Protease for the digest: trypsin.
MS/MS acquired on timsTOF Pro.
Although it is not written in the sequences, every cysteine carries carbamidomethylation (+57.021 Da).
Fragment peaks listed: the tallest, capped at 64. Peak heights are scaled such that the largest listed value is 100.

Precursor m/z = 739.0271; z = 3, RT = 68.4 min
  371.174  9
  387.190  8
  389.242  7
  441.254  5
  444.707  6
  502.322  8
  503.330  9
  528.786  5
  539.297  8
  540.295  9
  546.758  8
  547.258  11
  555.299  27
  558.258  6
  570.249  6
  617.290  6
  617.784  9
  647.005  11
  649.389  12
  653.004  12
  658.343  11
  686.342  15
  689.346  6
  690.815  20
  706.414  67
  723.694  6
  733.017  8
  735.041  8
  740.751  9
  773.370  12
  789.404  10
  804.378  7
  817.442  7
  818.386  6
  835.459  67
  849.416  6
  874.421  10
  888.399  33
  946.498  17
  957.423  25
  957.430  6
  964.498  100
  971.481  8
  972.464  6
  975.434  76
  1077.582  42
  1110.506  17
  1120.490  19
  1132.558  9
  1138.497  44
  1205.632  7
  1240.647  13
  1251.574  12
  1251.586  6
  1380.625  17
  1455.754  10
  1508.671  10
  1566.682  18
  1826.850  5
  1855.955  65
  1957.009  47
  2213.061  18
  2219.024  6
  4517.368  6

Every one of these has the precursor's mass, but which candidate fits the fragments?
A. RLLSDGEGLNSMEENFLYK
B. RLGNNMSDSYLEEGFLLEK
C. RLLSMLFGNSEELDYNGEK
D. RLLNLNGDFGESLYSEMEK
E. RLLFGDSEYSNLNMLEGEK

Answer B: RLGNNMSDSYLEEGFLLEK.

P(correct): 99%
Ion assignments: 389.242 = y3, 502.322 = y4, 649.389 = y5, 706.414 = y6, 835.459 = y7, 964.498 = y8, 1077.582 = y9, 539.297 = y9^2, 1240.647 = y10, 441.254 = b4, 555.299 = b5, 686.342 = b6, 773.370 = b7, 387.190 = b7^2, 888.399 = b8, 444.707 = b8^2, 975.434 = b9, 1138.497 = b10, 1251.574 = b11, 1380.625 = b12, 690.815 = b12^2, 1566.682 = b14, 1826.850 = b16, 817.442 = y7-18, 946.498 = y8-18, 957.423 = b9-18, 1120.490 = b10-18, 617.290 = b11-18^2, 617.784 = b11-17^2, 658.343 = a6, 1110.506 = a10, 733.017 = p-18^3